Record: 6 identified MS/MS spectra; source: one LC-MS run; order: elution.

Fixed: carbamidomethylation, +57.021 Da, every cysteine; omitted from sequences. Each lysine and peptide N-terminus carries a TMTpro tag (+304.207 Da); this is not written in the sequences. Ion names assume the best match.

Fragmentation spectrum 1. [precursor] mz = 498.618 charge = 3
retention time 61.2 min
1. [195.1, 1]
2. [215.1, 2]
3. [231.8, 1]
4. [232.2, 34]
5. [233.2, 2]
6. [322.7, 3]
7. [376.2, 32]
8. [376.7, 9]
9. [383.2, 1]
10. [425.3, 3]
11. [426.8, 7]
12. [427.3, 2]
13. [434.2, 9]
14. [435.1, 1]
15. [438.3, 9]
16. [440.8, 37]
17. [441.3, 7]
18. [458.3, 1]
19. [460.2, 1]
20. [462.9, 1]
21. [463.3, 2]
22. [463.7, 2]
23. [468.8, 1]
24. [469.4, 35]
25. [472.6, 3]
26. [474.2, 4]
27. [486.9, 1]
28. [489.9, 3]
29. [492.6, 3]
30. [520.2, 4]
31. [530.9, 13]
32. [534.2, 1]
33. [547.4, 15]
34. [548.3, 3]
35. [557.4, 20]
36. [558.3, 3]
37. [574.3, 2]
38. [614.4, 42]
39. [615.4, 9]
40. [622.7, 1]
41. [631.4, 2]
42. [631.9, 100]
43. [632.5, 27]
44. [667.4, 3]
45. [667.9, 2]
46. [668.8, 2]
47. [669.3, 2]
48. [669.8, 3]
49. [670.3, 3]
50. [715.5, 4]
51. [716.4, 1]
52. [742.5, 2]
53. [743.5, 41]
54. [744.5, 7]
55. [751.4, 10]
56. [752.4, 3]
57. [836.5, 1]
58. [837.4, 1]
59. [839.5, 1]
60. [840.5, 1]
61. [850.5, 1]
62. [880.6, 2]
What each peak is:
m/z 232.2: y2
m/z 376.2: y7 2+
m/z 434.2: b1
m/z 435.1: b1 13C
m/z 440.8: b5 2+
m/z 469.4: b6 2+
m/z 474.2: y9 2+
m/z 530.9: y10 2+
m/z 547.4: b2
m/z 548.3: b2 13C
m/z 557.4: y5
m/z 558.3: y5 13C
m/z 614.4: y6
m/z 615.4: y6 13C
m/z 631.9: b9 2+
m/z 715.5: a4
m/z 743.5: b4
m/z 744.5: b4 13C
m/z 751.4: y7
m/z 752.4: y7 13C
Possible identities: {"ELPVHGPLDGR": "99%"}
PTMs: only the fixed ones
Formula: C60[13C]7H109N17[15N]2O19
Monoisotopic mass: 1492.8323 Da
Matched intensity: 76%
Species: Streptomyces formicae

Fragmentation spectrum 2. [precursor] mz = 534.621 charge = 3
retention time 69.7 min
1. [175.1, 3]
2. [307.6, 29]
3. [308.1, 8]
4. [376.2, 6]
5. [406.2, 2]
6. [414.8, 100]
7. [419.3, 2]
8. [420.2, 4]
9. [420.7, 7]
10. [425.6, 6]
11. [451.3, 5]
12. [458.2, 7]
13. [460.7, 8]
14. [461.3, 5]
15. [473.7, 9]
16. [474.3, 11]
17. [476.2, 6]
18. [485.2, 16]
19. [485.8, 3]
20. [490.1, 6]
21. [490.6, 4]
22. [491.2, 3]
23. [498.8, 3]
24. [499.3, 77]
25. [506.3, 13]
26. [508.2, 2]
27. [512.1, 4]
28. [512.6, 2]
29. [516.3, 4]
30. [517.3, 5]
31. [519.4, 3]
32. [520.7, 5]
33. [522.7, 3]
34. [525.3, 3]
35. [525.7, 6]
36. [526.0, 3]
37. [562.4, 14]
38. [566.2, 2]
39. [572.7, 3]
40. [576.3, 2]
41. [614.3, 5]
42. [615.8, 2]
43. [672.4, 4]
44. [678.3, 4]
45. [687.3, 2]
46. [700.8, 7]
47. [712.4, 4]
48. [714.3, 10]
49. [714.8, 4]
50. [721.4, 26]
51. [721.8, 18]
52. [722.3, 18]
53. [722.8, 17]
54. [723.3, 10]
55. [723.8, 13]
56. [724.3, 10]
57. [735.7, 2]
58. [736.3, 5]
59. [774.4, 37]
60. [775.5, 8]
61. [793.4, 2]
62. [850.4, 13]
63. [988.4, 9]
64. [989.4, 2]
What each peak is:
m/z 175.1: y1
m/z 307.6: y4 2+
m/z 376.2: b1
m/z 414.8: y6 2+
m/z 458.2: y3
m/z 520.7: y8 2+
m/z 562.4: b2
m/z 614.3: y4
m/z 714.3: b9 2+
m/z 774.4: b4
m/z 775.5: b4 13C
m/z 988.4: b6
m/z 989.4: b6 13C
Possible identities: {"AWPDVDRPWR": "98%"}
PTMs: only the fixed ones
Formula: C68[13C]7H109N19[15N]2O18
Monoisotopic mass: 1600.8435 Da
Matched intensity: 37%
Species: Streptomyces formicae

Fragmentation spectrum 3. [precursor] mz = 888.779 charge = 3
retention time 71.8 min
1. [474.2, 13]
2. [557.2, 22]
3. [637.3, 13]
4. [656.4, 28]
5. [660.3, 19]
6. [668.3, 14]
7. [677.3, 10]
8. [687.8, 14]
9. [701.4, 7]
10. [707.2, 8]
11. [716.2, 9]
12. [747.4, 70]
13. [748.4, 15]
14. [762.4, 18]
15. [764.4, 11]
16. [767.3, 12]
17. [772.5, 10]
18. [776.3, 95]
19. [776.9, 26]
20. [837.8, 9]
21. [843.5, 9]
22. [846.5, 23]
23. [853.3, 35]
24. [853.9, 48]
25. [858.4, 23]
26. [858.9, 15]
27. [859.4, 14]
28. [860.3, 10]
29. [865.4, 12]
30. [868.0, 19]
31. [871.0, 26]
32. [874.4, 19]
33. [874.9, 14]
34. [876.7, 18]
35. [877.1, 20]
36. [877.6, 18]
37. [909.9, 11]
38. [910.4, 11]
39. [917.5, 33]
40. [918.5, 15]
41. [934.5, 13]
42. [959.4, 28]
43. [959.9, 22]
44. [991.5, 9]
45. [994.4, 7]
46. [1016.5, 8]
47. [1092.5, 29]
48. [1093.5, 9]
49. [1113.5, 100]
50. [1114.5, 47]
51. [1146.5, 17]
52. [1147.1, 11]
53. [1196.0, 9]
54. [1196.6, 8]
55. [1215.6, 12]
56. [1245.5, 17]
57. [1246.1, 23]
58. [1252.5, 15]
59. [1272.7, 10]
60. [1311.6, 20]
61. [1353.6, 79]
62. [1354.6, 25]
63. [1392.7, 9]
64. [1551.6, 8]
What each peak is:
m/z 701.4: y6
m/z 772.5: y7
m/z 843.5: y8
m/z 858.9: b13-H2O 2+
m/z 868.0: b13 2+
m/z 874.4: y18 2+
m/z 1146.5: b19 2+
m/z 1196.0: b20 2+
m/z 1215.6: y12
m/z 1245.5: b21 2+
m/z 1272.7: y13
m/z 1392.7: b9
Possible identities: {"WTYYGNTTTGPSTSAADNVVVR": "90%"}
PTMs: only the fixed ones
Formula: C111[13C]7H179N29[15N]2O39
Monoisotopic mass: 2663.3152 Da
Matched intensity: 11%
Species: Streptomyces formicae

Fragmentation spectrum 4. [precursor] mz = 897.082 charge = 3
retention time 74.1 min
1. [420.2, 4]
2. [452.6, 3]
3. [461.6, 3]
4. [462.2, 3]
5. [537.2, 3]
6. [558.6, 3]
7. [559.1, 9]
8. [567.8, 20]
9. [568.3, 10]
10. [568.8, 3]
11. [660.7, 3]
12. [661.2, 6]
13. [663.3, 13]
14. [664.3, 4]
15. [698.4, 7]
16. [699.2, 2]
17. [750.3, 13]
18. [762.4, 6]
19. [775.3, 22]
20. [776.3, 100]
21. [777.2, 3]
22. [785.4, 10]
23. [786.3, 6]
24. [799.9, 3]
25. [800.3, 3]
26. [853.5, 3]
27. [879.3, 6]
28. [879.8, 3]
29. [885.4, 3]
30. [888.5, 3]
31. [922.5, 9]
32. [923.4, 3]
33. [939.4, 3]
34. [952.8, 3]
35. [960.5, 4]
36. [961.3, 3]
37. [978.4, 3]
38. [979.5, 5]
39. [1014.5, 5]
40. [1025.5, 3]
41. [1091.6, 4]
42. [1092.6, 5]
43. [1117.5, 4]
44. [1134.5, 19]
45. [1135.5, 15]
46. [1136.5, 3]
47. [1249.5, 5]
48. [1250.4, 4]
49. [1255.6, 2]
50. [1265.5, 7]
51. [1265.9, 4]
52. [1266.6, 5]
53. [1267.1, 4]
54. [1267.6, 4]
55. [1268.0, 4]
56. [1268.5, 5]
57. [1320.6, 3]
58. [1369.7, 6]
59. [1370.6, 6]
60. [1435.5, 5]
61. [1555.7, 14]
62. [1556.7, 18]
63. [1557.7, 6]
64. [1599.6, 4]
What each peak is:
m/z 559.1: y10-H2O 2+ or y10-NH3 2+
m/z 567.8: y10 2+
m/z 663.3: b3
m/z 664.3: b3 13C
m/z 698.4: y6
m/z 699.2: y6 13C
m/z 762.4: b4
m/z 776.3: y20 3+
m/z 785.4: y7
m/z 786.3: y7 13C
m/z 799.9: y14 2+
m/z 922.5: y8
m/z 923.4: y8 13C
m/z 960.5: b6-H2O
m/z 1091.6: b7
m/z 1134.5: y10
m/z 1135.5: y10 13C
m/z 1249.5: y11
m/z 1250.4: y11 13C
m/z 1320.6: y12
m/z 1369.7: b9
m/z 1370.6: b9 13C
m/z 1435.5: y13
m/z 1555.7: b11
Possible identities: {"GWDVESLYDADPDHSGTTYTR": "99%"}
PTMs: only the fixed ones
Formula: C111[13C]7H170N28[15N]2O42
Monoisotopic mass: 2688.2264 Da
Matched intensity: 58%
Species: Streptomyces formicae

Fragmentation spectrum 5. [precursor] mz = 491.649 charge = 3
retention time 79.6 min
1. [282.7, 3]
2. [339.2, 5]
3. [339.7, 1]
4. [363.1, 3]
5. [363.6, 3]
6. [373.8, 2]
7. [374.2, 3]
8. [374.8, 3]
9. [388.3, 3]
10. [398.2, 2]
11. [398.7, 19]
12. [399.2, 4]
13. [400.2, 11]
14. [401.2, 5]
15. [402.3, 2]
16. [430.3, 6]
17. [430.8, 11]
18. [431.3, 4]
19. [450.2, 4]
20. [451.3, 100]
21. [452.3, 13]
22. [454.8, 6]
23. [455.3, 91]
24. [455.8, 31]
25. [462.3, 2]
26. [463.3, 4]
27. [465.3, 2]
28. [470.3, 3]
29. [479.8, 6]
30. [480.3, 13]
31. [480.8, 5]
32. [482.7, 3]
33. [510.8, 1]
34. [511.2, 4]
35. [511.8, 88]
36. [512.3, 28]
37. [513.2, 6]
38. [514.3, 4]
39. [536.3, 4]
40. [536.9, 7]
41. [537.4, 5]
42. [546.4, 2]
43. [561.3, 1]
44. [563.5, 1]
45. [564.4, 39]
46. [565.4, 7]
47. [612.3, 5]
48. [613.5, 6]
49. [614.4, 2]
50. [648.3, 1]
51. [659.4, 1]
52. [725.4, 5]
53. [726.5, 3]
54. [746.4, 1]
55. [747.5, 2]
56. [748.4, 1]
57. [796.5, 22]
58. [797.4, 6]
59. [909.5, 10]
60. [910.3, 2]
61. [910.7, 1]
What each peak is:
m/z 374.8: y4 2+
m/z 398.7: b5 2+
m/z 451.3: y1
m/z 452.3: y1 13C
m/z 455.3: b6 2+
m/z 511.8: b7 2+
m/z 564.4: y2
m/z 565.4: y2 13C
m/z 725.4: b4
m/z 726.5: b4 13C
m/z 796.5: b5
m/z 797.4: b5 13C
m/z 909.5: b6
m/z 910.3: b6 13C
Possible identities: {"VSYAALLK": "99%"}
PTMs: only the fixed ones
Formula: C57[13C]14H119N11[15N]4O17
Monoisotopic mass: 1471.9259 Da
Matched intensity: 64%
Species: Streptomyces formicae

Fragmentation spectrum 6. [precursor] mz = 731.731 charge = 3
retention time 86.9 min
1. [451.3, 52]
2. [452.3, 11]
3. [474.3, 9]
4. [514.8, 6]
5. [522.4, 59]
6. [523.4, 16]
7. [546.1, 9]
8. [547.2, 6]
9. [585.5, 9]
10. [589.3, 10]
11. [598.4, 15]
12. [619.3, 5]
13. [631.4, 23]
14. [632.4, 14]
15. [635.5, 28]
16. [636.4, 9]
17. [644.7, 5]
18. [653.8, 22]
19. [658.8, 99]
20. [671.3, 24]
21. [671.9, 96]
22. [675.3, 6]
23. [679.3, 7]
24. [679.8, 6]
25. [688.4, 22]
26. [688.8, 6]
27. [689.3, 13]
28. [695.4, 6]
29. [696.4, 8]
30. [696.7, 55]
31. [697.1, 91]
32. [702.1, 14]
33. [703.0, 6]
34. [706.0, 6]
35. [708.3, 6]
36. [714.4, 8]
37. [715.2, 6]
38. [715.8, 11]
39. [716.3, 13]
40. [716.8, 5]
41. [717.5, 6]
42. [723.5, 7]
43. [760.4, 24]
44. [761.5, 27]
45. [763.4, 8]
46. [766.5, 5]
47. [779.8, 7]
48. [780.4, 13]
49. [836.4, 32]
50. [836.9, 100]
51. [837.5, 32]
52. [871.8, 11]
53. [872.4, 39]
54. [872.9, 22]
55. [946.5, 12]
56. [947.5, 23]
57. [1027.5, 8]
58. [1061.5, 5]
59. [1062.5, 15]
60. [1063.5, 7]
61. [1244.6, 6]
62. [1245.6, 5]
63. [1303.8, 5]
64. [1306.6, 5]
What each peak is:
m/z 451.3: y1
m/z 452.3: y1 13C
m/z 522.4: y2
m/z 523.4: y2 13C
m/z 585.5: b8-H2O 2+
m/z 635.5: y3
m/z 636.4: y3 13C
m/z 695.4: b4
m/z 714.4: y9 2+
m/z 716.3: b10 2+
m/z 763.4: y4
m/z 766.5: b5
m/z 836.9: b12 2+
m/z 872.4: b13 2+
m/z 1027.5: b7
m/z 1244.6: b9
m/z 1245.6: b9 13C
Possible identities: {"YAGVANFCGWQLAK": "90%"}
PTMs: only the fixed ones
Formula: C89[13C]14H155N21[15N]4O25S
Monoisotopic mass: 2192.1698 Da
Matched intensity: 31%
Species: Streptomyces formicae

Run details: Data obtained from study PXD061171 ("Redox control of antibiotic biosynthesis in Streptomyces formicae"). The sample originates from Streptomyces formicae. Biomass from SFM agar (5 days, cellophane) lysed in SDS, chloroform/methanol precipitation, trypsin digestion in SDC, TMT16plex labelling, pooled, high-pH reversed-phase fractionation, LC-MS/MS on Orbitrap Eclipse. Recorded for this sample: material: whole-cell biomass; medium: SFM agar; time: 5 days growth. The digestion used trypsin. Fragmentation was carried out by CID, with Orbitrap Eclipse as the instrument. The fragment scans are low resolution (about ±0.5 m/z).